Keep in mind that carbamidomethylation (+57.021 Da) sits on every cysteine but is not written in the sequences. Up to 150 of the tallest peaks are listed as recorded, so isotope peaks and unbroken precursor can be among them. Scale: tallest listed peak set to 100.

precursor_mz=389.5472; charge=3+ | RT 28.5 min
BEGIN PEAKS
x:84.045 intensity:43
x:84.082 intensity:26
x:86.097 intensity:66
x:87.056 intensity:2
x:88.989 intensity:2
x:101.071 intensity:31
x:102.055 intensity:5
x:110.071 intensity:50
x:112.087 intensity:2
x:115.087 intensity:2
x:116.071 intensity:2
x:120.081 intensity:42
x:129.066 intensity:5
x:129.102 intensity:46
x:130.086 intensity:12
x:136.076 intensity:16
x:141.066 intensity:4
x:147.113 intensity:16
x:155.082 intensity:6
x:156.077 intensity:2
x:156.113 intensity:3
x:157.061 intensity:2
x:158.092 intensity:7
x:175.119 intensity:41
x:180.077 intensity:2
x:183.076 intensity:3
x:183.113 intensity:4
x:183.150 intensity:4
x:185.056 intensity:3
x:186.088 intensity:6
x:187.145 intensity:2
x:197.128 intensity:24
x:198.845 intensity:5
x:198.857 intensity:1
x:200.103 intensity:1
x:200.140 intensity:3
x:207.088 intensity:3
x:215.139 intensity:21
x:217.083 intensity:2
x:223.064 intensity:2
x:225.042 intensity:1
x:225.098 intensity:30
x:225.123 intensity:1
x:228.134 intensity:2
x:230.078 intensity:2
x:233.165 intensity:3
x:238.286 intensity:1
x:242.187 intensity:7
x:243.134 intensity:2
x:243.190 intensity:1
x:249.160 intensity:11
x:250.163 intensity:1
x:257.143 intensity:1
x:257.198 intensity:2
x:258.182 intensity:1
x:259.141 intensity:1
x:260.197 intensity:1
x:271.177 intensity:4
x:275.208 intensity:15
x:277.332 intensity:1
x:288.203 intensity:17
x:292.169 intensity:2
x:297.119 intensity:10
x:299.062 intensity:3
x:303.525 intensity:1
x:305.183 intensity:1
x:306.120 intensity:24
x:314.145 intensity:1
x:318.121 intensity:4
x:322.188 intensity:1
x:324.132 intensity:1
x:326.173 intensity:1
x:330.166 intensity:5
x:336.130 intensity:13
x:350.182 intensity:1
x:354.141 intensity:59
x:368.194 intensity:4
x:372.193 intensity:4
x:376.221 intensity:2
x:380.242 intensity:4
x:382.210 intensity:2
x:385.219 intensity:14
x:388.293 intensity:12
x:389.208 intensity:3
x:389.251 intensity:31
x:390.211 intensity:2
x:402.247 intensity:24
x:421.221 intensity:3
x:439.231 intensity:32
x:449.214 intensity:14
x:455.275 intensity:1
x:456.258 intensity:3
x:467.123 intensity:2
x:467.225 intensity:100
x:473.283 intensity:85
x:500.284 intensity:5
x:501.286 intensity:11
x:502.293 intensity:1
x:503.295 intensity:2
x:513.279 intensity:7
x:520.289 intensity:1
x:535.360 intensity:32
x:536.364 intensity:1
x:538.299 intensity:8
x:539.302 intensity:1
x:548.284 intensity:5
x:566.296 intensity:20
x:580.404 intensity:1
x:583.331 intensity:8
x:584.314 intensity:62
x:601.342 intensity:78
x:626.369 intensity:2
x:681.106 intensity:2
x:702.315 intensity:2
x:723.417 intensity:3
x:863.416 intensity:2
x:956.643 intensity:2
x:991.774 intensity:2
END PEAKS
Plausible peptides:
* HSELVQANLR, probability 0.99
Mods: none
Calculated monoisotopic mass: 1165.6204 Da
Bond coverage: 8 of 9
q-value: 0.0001
Organism: Schistosoma mansoni
Ion assignments:
84.045  imm E-H2O
86.097  imm L/I
87.056  imm N
101.071  imm Q
102.055  imm E
110.071  imm H
112.087  imm R-NH3
158.092  y1-NH3
175.119  y1
186.088  int AN
200.103  int QA
200.140  int VQ-CO
207.088  b2-H2O
215.139  int EL-CO
217.083  int SE
225.098  b2
225.123  int EL-H2O
228.134  int VQ
243.134  int EL
271.177  y2-NH3
288.203  y2
314.145  int QAN
330.166  int SEL
336.130  b3-H2O
354.141  b3
385.219  y3-NH3
402.247  y3
439.231  a4
449.214  b4-H2O
455.275  y4-H2O
456.258  y4-NH3
467.225  b4
473.283  y4
538.299  a5
539.302  a5 isotope
548.284  b5-H2O
566.296  b5
584.314  y5-NH3
601.342  y5

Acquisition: The sample was obtained from Schistosoma mansoni. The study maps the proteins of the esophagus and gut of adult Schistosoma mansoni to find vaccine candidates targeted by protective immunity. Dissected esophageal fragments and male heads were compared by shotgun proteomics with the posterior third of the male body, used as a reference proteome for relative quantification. Sample conditions: material: esophageal fragment; time: adult, 45 days after mouse infection. Proteins were cut into peptides with trypsin.